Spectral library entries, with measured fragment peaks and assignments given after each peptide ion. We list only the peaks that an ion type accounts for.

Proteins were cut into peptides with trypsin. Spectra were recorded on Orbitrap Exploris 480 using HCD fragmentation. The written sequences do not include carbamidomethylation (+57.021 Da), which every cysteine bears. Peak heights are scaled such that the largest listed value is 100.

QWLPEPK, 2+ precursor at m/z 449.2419
mz = 101.071 rel = 9 id = a1
mz = 102.055 rel = 9 id = E immonium
mz = 129.102 rel = 43 id = y1-H2O
mz = 130.086 rel = 17 id = y1-NH3
mz = 147.113 rel = 36 id = y1
mz = 159.092 rel = 5 id = W immonium
mz = 183.149 rel = 6 id = int LP-CO
mz = 211.144 rel = 4 id = int LP
mz = 226.154 rel = 14 id = y2-H2O
mz = 227.102 rel = 8 id = int PE
mz = 244.165 rel = 100 id = y2
mz = 287.150 rel = 11 id = a2
mz = 297.134 rel = 14 id = b2-H2O
mz = 298.117 rel = 11 id = b2-NH3
mz = 315.145 rel = 6 id = b2
mz = 355.199 rel = 10 id = y3-H2O
mz = 410.217 rel = 17 id = b3-H2O
mz = 440.240 rel = 24 id = prec-H2O^2+
mz = 470.260 rel = 61 id = y4
mz = 583.341 rel = 35 id = y5
mz = 636.310 rel = 30 id = b5-H2O
How sure: 0.90

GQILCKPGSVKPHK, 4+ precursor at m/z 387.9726
mz = 101.107 rel = 4 id = K immonium
mz = 110.071 rel = 4 id = H immonium
mz = 129.102 rel = 100 id = y1-H2O
mz = 130.086 rel = 10 id = y1-NH3
mz = 133.043 rel = 17 id = C(cam) immonium
mz = 147.113 rel = 20 id = y1
mz = 158.092 rel = 6 id = a2
mz = 169.061 rel = 61 id = b2-NH3
mz = 186.087 rel = 99 id = b2
mz = 199.180 rel = 42 id = int IL-CO
mz = 227.174 rel = 10 id = int IL
mz = 235.119 rel = 9 id = int PH
mz = 246.127 rel = 5 id = int LC-CO
mz = 266.162 rel = 3 id = y2-H2O
mz = 274.121 rel = 19 id = int LC
mz = 282.143 rel = 4 id = b3-NH3
mz = 284.172 rel = 6 id = y2
mz = 289.133 rel = 34 id = int CK
mz = 299.171 rel = 6 id = b3
mz = 341.181 rel = 3 id = int PGSV
mz = 363.214 rel = 8 id = y3-H2O
mz = 381.224 rel = 29 id = y3
mz = 402.218 rel = 5 id = int LCK
mz = 416.245 rel = 4 id = y8-H2O^2+
mz = 416.740 rel = 3 id = y8-NH3^2+
mz = 417.572 rel = 3 id = y11^3+
mz = 425.250 rel = 14 id = y8^2+
mz = 469.275 rel = 7 id = int PGSVK
mz = 480.294 rel = 4 id = y9-H2O^2+
mz = 489.299 rel = 7 id = y9^2+
mz = 509.323 rel = 5 id = y4
mz = 560.309 rel = 5 id = y10-H2O^2+
mz = 569.314 rel = 21 id = y10^2+
mz = 616.848 rel = 4 id = y11-H2O^2+
mz = 625.855 rel = 13 id = y11^2+
mz = 752.446 rel = 6 id = y7
mz = 831.483 rel = 13 id = y8-H2O
mz = 849.493 rel = 60 id = y8
How sure: 0.99

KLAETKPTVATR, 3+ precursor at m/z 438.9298
mz = 101.108 rel = 6 id = a1
mz = 102.055 rel = 3 id = E immonium
mz = 155.082 rel = 3 id = int AT-H2O
mz = 157.134 rel = 4 id = int LA-CO
mz = 158.093 rel = 2 id = y1-NH3
mz = 171.114 rel = 4 id = int VA
mz = 173.092 rel = 4 id = int AT
mz = 175.119 rel = 8 id = y1
mz = 181.097 rel = 3 id = int PT-H2O
mz = 185.128 rel = 11 id = int LA
mz = 199.108 rel = 7 id = int PT
mz = 201.087 rel = 7 id = int AE
mz = 212.140 rel = 7 id = int TK-H2O
mz = 224.176 rel = 3 id = b2-H2O
mz = 225.160 rel = 5 id = b2-NH3
mz = 230.150 rel = 21 id = int TK
mz = 242.186 rel = 4 id = b2
mz = 276.169 rel = 3 id = y2
mz = 302.135 rel = 4 id = int AET
mz = 313.225 rel = 3 id = b3
mz = 314.171 rel = 6 id = int LAE
mz = 322.690 rel = 38 id = y6^2+
mz = 347.204 rel = 18 id = y3
mz = 386.737 rel = 5 id = y7^2+
mz = 414.272 rel = 4 id = a4
mz = 415.219 rel = 4 id = int LAET
mz = 424.259 rel = 3 id = b4-H2O
mz = 425.239 rel = 3 id = b4-NH3
mz = 433.254 rel = 3 id = prec-NH3^3+
mz = 437.260 rel = 4 id = y8^2+
mz = 442.262 rel = 4 id = b4
mz = 446.271 rel = 23 id = y4
mz = 492.777 rel = 6 id = y9-H2O^2+
mz = 501.784 rel = 4 id = y9^2+
mz = 525.301 rel = 8 id = b5-H2O
mz = 528.297 rel = 3 id = y10-H2O^2+
mz = 537.301 rel = 29 id = y10^2+
mz = 543.314 rel = 7 id = b5
mz = 547.320 rel = 26 id = y5
mz = 584.839 rel = 4 id = y11-H2O^2+
mz = 593.841 rel = 21 id = y11^2+
mz = 626.362 rel = 10 id = y6-H2O
mz = 644.373 rel = 100 id = y6
mz = 654.379 rel = 3 id = b6-NH3
mz = 671.407 rel = 15 id = b6
mz = 772.470 rel = 8 id = y7
mz = 873.515 rel = 9 id = y8
mz = 1002.558 rel = 2 id = y9
How sure: 0.99

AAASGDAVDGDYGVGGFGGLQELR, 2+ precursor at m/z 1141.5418
mz = 143.081 rel = 8 id = b2
mz = 159.076 rel = 4 id = int AS
mz = 175.119 rel = 20 id = y1
mz = 214.119 rel = 11 id = b3
mz = 260.088 rel = 4 id = int SGD
mz = 288.202 rel = 15 id = y2
mz = 301.149 rel = 5 id = b4
mz = 331.126 rel = 17 id = int ASGD
mz = 417.247 rel = 14 id = y3
mz = 455.184 rel = 17 id = b6-H2O
mz = 473.198 rel = 21 id = b6
mz = 516.241 rel = 6 id = a7
mz = 526.222 rel = 15 id = b7-H2O
mz = 544.236 rel = 24 id = b7
mz = 545.313 rel = 16 id = y4
mz = 615.308 rel = 8 id = a8
mz = 625.293 rel = 13 id = b8-H2O
mz = 643.302 rel = 21 id = b8
mz = 715.409 rel = 9 id = y6
mz = 758.336 rel = 9 id = b9
mz = 772.434 rel = 31 id = y7
mz = 912.353 rel = 4 id = b11-H2O
mz = 919.497 rel = 13 id = y8
mz = 930.375 rel = 8 id = b11
mz = 976.523 rel = 21 id = y9
mz = 1033.543 rel = 100 id = y10
mz = 1093.449 rel = 7 id = b12
mz = 1132.620 rel = 17 id = y11
mz = 1189.632 rel = 58 id = y12
mz = 1231.520 rel = 4 id = b14-H2O
mz = 1249.529 rel = 7 id = b14
mz = 1352.697 rel = 35 id = y13
mz = 1467.720 rel = 11 id = y14
mz = 1468.734 rel = 12 id = y14 iso1
mz = 1524.744 rel = 43 id = y15
mz = 1622.762 rel = 5 id = y16-NH3
mz = 1639.769 rel = 67 id = y16
mz = 1738.833 rel = 23 id = y17
mz = 1809.896 rel = 8 id = y18
How sure: 0.99

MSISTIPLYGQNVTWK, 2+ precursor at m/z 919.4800
mz = 104.052 rel = 3 id = M immonium
mz = 136.075 rel = 3 id = Y immonium
mz = 147.113 rel = 2 id = y1
mz = 159.091 rel = 7 id = W immonium
mz = 187.144 rel = 3 id = int TI-CO
mz = 201.123 rel = 4 id = int SI
mz = 215.139 rel = 2 id = int TI
mz = 219.079 rel = 6 id = b2
mz = 314.153 rel = 14 id = b3-H2O
mz = 332.163 rel = 9 id = b3
mz = 333.192 rel = 2 id = y2
mz = 401.183 rel = 3 id = b4-H2O
mz = 434.234 rel = 5 id = y3
mz = 502.231 rel = 16 id = b5-H2O
mz = 520.241 rel = 4 id = b5
mz = 615.313 rel = 7 id = b6-H2O
mz = 647.350 rel = 3 id = y5
mz = 673.332 rel = 2 id = int PLYGQN
mz = 832.431 rel = 10 id = y7
mz = 995.491 rel = 6 id = y8
mz = 1108.573 rel = 3 id = y9
mz = 1187.614 rel = 2 id = y10-H2O
mz = 1188.600 rel = 4 id = y10-NH3
mz = 1205.631 rel = 100 id = y10
mz = 1318.714 rel = 6 id = y11
mz = 1319.707 rel = 6 id = y11 iso1
mz = 1506.783 rel = 4 id = y13
mz = 1507.797 rel = 4 id = y13 iso1
How sure: 0.99